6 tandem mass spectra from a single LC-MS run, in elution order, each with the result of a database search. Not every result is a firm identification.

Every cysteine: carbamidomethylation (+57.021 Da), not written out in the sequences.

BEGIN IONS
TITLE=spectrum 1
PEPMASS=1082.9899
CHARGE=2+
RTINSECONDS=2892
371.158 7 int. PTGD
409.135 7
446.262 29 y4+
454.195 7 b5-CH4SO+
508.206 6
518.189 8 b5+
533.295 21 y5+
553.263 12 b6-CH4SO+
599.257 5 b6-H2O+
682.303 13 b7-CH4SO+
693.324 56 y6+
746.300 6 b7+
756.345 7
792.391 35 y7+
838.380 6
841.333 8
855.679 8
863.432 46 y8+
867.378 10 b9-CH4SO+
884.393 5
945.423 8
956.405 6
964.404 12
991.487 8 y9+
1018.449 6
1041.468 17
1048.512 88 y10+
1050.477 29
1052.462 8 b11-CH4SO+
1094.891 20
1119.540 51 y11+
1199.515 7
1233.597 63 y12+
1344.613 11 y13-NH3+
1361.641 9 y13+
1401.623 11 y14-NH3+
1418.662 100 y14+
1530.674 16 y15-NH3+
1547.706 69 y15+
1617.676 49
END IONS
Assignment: M[Oxidation]PTGDVEGQNAGQAVCSPTTK picked at isotope +1
Estimated confidence: 95%
Formula: C86H142N26O35S2; Monoisotopic mass: 2162.9572 Da; Explained intensity: 77%; Bond coverage: 13 of 20

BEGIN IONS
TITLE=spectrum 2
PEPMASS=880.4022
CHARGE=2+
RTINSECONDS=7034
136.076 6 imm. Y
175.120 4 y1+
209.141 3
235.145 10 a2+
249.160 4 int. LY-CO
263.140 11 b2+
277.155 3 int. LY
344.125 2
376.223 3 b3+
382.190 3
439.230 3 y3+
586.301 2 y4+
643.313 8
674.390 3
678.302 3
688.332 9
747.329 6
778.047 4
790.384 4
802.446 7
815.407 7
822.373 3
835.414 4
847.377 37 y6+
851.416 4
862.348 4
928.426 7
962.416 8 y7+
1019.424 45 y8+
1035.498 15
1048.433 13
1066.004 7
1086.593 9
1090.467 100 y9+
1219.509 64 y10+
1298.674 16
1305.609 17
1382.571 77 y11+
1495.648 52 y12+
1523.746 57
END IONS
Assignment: YVLYEAGDCTFYTR picked at isotope +2
Estimated confidence: 99%
Formula: C80H112N18O25S; Monoisotopic mass: 1756.7767 Da; Explained intensity: 67%; Bond coverage: 10 of 13

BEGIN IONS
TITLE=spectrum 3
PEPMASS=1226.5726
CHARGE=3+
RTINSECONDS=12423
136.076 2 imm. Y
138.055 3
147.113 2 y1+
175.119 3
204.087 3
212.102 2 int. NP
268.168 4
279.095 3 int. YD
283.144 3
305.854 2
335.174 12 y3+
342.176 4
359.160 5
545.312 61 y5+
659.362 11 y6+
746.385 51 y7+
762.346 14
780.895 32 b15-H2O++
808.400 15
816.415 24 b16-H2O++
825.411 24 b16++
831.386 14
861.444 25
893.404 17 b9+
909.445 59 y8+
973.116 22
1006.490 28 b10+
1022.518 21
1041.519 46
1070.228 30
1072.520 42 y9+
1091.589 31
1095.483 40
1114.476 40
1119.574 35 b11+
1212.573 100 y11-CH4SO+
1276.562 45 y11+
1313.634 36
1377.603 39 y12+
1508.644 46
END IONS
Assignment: EGSPLSQGHLLTEQTAAVYDAETGM[Oxidation]YYSNPIGMK picked at isotope +3
Estimated confidence: 85%
Formula: C159H244N40O56S2; Monoisotopic mass: 3673.6916 Da; Explained intensity: 59%; Bond coverage: 13 of 33

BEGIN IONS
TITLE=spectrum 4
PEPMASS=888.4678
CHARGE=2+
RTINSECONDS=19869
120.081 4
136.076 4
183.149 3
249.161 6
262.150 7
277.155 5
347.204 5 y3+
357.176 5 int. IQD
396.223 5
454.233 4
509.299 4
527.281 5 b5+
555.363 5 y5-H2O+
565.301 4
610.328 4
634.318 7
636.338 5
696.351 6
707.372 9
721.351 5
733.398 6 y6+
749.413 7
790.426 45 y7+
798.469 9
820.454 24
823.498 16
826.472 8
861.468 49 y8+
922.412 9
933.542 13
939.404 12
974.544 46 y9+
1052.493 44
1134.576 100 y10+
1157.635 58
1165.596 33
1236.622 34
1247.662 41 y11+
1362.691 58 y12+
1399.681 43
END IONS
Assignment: GLIQDLCLAGCLLTAR picked at isotope +2
Estimated confidence: 80%
Lower-ranked matches: GLIQ[Deamidated]DLCLAGCLLTAR picked at isotope +1 (5%)

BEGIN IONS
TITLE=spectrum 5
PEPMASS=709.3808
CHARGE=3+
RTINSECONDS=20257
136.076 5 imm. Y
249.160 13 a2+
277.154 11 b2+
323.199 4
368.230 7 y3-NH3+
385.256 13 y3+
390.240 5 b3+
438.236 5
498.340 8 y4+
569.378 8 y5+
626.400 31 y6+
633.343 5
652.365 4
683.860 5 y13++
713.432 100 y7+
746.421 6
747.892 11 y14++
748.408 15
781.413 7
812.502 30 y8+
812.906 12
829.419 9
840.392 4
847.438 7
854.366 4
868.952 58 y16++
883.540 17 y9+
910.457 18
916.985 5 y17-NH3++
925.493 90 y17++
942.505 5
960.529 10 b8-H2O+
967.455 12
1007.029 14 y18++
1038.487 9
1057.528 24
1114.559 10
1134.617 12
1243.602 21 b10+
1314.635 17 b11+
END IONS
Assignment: LYLLEQFANEAVSGALPLR + a sodium ion in place of a proton (+21.982 Da) (site open)
Estimated confidence: 90%

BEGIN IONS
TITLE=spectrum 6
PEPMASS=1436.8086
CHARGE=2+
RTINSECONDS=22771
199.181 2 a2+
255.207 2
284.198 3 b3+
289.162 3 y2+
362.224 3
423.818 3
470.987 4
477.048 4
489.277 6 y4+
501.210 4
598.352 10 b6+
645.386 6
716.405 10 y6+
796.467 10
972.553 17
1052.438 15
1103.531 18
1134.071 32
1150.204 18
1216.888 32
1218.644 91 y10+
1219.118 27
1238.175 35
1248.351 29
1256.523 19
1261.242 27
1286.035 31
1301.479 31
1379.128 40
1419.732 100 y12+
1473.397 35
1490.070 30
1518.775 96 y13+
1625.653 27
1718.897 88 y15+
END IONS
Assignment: LIGISNLTGGLLSLVSNPLYENITVNR picked at isotope +2
Estimated confidence: 90%
Formula: C128H216N34O40; Monoisotopic mass: 2869.5913 Da; Explained intensity: 45%; Bond coverage: 9 of 26

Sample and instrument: Species in the dataset: Homo sapiens and Toxoplasma gondii RH. The sample: strain: RH AP2XII-1 mAID / AP2XI-2 mAID; material: infected human foreskin fibroblast cells; genotype: AP2XII-1 and AP2XI-2 conditional double knockdown (auxin-inducible degron); treatment: indole-3-acetic acid (AP2 depletion); time: 48 h; medium: DMEM with 10% fetal bovine serum. Proteins were subjected to digestion with trypsin. MS instrument: Q Exactive HF.